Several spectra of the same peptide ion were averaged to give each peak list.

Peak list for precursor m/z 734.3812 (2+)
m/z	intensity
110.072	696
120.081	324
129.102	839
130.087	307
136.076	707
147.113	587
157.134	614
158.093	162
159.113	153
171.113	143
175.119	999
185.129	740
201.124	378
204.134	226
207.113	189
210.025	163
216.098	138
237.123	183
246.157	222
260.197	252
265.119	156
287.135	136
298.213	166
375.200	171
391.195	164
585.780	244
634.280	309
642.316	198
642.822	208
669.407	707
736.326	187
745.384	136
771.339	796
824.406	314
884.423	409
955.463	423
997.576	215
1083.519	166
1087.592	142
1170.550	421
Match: ALLSQAIHNESER
Est. probability: 99%
Mods: none
Elemental formula: C61H102N20O22
Explained intensity: 54%
Bond coverage: 9 of 12
Protein match: PTS-dependent dihydroxyacetone kinase operon regulatory protein (dhaR, P76016)
Taxon: Escherichia coli
Order taken from the database: A1-L2, N9-E10, S11-E12
Annotated peaks:
immonium H 110.072
a2 157.134
y1-NH3 158.093
y1 175.119
b2 185.129
int(LS) 201.124
int(SQ) 216.098
y2-NH3 287.135
b3 298.213
y3 391.195
y10^2 585.780
y5 634.280
y11^2 642.316
y11^2 iso1 642.822
y6 771.339
y7 884.423
y8 955.463
y9 1083.519
y10 1170.550

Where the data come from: The material is from Escherichia coli. The method of fragmentation was HCD.